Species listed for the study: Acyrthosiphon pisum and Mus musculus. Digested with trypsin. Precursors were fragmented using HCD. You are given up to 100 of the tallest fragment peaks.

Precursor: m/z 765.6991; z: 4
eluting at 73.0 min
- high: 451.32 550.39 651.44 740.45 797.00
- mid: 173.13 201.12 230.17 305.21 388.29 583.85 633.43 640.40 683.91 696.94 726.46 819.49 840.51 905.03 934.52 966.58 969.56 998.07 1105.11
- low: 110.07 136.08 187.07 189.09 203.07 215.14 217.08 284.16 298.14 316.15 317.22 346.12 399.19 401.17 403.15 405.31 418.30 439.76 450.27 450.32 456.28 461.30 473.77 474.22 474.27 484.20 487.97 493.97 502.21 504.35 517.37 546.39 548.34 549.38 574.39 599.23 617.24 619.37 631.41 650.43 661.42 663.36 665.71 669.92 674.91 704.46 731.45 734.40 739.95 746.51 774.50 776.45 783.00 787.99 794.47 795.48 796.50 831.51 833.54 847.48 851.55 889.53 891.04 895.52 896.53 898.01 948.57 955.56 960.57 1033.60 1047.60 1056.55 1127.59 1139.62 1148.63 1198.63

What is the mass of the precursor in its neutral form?
With 1.00728 as the proton mass, (m/z − 1.00728) × 4 = 3058.767 Da.

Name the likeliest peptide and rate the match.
{"SIK[TMTpro]ADDK[TMTpro]LISEEGVDSLTVK[TMTpro]": "firm"}

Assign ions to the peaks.
451.32 y1 +K[TMTpro], 550.39 y2 +V, 651.44 y3 +T, 851.55 y5 +SL, 966.58 y6 +D, 734.40 y11²⁺, 847.48 y13²⁺ +LI, 201.12 b2 +SI, 633.43 b3 +K[TMTpro], 317.22 b3²⁺, 704.46 b4 +A, 819.49 b5 +D, 934.52 b6 +D, 683.91 b7²⁺ +K[TMTpro], 456.28 b7³⁺, 740.45 b8²⁺ +L, 493.97 b8³⁺, 797.00 b9²⁺ +I, 840.51 b10²⁺ +S, 905.03 b11²⁺ +E, 969.56 b12²⁺ +E, 998.07 b13²⁺ +G, 665.71 b13³⁺, 1047.60 b14²⁺ +V, 1105.11 b15²⁺ +D, 1148.63 b16²⁺ +S, 746.51 y4-H2O, 833.54 y5-H2O, 948.57 y6-H2O, 674.91 b7-H2O²⁺, 731.45 b8-H2O²⁺, 787.99 b9-H2O²⁺, 831.51 b10-H2O²⁺, 896.53 b11-NH3²⁺, 1139.62 b16-H2O²⁺, 173.13 a2, 187.07 AD internal, 189.09 SE-CO internal, 203.07 DS internal, 215.14 LT internal, 217.08 SE internal, 298.14 DSL-H2O internal, 316.15 DSL internal, 346.12 SEE internal, 401.17 EGVD internal, 403.15 SEEG internal, 504.35 K[TMTpro]A internal, 546.39 IK[TMTpro] internal, 548.34 DK[TMTpro] internal, 619.37 K[TMTpro]AD internal, 661.42 DK[TMTpro]L internal, 663.36 DDK[TMTpro] internal, 774.50 DK[TMTpro]LI internal, 776.45 DDK[TMTpro]L internal, 305.21 whole tag

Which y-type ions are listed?
y1, y2, y3, y5, y6, y11 and y13.

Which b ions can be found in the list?
b2, b3, b4, b5, b6, b7, b8, b9, b10, b11, b12, b13, b14, b15 and b16.